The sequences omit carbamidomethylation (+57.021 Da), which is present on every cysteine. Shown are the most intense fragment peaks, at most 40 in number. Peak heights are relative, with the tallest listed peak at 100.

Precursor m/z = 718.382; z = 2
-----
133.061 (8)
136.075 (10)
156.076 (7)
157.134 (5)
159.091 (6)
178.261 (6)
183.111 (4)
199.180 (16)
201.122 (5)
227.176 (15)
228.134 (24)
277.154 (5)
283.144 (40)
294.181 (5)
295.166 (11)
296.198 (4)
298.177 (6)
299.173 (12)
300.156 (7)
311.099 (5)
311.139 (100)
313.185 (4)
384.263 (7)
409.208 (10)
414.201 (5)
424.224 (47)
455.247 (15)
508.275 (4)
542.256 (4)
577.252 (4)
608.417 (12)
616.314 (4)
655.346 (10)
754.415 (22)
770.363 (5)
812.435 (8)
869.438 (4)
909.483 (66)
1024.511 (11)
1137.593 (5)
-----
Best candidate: AGVALDPPVDVFVH, 99%
Calculated monoisotopic mass: 1434.7507 Da | Source protein: Protein lin-28 homolog A (Lin28a, Q8K3Y3) | Organism: Mus musculus | Observed mass: 1434.749 Da | Order not shown by the fragments: A1-V3, P8-V9, D10-V13
Identified fragments:
-----
133.061 (8) <?>
136.075 (10) <?>
156.076 (7) <y1>
157.134 (5) <?>
159.091 (6) <?>
178.261 (6) <?>
183.111 (4) <?>
199.180 (16) <?>
201.122 (5) <?>
227.176 (15) <?>
228.134 (24) <b3>
277.154 (5) <?>
283.144 (40) <?>
294.181 (5) <internal PPV>
295.166 (11) <?>
296.198 (4) <?>
298.177 (6) <?>
299.173 (12) <b4>
300.156 (7) <internal ALD>
311.099 (5) <?>
311.139 (100) <?>
313.185 (4) <?>
384.263 (7) <?>
409.208 (10) <internal DPPV>
414.201 (5) <?>
424.224 (47) <?>
455.247 (15) <y8^2+>
508.275 (4) <internal PPVDV>
542.256 (4) <?>
577.252 (4) <?>
608.417 (12) <?>
616.314 (4) <y5>
655.346 (10) <internal PPVDVF>
754.415 (22) <?>
770.363 (5) <?>
812.435 (8) <y7>
869.438 (4) <?>
909.483 (66) <y8>
1024.511 (11) <y9>
1137.593 (5) <y10>
-----

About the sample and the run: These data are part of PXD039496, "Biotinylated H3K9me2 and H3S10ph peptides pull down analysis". Sample from Mus musculus. Protease: trypsin. Mass spectrometer used: Orbitrap Fusion Lumos. Peaks come from MaxQuant's processed lists, in which most multiply charged fragments are given as 1+.